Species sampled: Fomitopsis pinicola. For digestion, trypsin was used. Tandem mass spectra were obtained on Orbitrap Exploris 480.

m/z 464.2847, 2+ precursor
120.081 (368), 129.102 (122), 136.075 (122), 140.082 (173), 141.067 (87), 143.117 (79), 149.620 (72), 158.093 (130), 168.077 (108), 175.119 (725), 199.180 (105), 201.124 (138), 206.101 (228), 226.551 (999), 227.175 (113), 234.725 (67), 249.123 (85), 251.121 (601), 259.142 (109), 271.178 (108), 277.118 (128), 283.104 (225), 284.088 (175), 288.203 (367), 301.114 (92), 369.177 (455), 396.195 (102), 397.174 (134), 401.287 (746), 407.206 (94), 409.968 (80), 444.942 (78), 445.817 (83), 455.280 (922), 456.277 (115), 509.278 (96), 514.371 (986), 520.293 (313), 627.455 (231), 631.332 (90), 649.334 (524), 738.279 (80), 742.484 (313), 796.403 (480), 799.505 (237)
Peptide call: QGDILILR - fairly confident; else QGDILLLR - doubtful
I/L variants: identical fragment masses.
Modifications: none
Elemental formula: C41H74N12O12
Monoisotopic mass: 926.5549 Da
Precursor mass error: -0.1 ppm
Matched intensity: 49%
Neutral mass: 926.555 Da
Order not shown by the fragments: none
Explained peaks (best match):
y4	514.371
precursor-H2O(2+)	455.280
y3	401.287
y1	175.119
y2	288.203
y6	742.484
y7	799.505
y5	627.455
b3-H2O	283.104
b3-NH3	284.088
b4-NH3	397.174
a2	158.093
int IL	227.175
b2-H2O	168.077
y2-NH3	271.178
int IL-CO	199.180
b3	301.114
Another precursor seems to contribute: MFEIMTR (2+), giving y3 407.206, y4 520.293, y5 649.334, y6 796.403